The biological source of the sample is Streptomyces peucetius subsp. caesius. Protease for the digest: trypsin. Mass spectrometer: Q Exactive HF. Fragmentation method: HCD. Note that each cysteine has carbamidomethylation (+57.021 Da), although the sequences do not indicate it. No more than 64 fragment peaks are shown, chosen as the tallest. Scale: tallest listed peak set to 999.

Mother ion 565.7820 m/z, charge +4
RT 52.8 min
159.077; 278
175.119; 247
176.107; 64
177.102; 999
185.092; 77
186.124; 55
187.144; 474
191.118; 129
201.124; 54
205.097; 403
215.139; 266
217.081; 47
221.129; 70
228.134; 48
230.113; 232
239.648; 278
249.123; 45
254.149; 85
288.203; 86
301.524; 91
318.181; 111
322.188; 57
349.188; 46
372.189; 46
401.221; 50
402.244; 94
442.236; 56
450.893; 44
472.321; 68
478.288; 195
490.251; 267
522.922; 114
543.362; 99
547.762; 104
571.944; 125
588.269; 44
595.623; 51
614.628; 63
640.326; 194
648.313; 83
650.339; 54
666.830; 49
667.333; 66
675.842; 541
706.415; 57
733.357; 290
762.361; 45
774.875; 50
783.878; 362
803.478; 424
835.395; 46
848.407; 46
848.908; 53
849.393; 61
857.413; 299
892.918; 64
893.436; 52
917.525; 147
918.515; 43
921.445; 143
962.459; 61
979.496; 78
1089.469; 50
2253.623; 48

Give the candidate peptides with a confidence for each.
GFLTGAFTDAGKDLSEGDFRR
ID confidence: 0.99

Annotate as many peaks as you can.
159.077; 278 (int(TG))
175.119; 247 (y1)
176.107; 64 (?)
177.102; 999 (a2)
185.092; 77 (?)
186.124; 55 (int(GK))
187.144; 474 (?)
191.118; 129 (?)
201.124; 54 (int(LS))
205.097; 403 (b2)
215.139; 266 (?)
217.081; 47 (int(TD))
221.129; 70 (int(FT-CO))
228.134; 48 (?)
230.113; 232 (int(TGA))
239.648; 278 (y3++)
249.123; 45 (int(FT))
254.149; 85 (?)
288.203; 86 (?)
301.524; 91 (?)
318.181; 111 (b3)
322.188; 57 (?)
349.188; 46 (?)
372.189; 46 (int(DAGK))
401.221; 50 (b4-H2O)
402.244; 94 (?)
442.236; 56 (?)
450.893; 44 (y12+++)
472.321; 68 (?)
478.288; 195 (y3)
490.251; 267 (y8++)
522.922; 114 (y14+++)
543.362; 99 (?)
547.762; 104 (y9++)
571.944; 125 (y15+++)
588.269; 44 (?)
595.623; 51 (y16+++)
614.628; 63 (y17+++)
640.326; 194 (y11++)
648.313; 83 (y18+++)
650.339; 54 (y5)
666.830; 49 (y12-H2O++)
667.333; 66 (y12-NH3++)
675.842; 541 (y12++)
706.415; 57 (?)
733.357; 290 (y13++)
762.361; 45 (?)
774.875; 50 (y14-H2O++)
783.878; 362 (y14++)
803.478; 424 (?)
835.395; 46 (?)
848.407; 46 (y7-H2O)
848.908; 53 (?)
849.393; 61 (y7-NH3)
857.413; 299 (y15++)
892.918; 64 (?)
893.436; 52 (?)
917.525; 147 (?)
918.515; 43 (?)
921.445; 143 (y17++)
962.459; 61 (?)
979.496; 78 (y8)
1089.469; 50 (?)
2253.623; 48 (?)
Likely also present: TLNPYAALLR [z=2] - 215.139 -> b2, 288.203 -> y2, 472.321 -> y4, 543.362 -> y5, 803.478 -> y7, 917.525 -> y8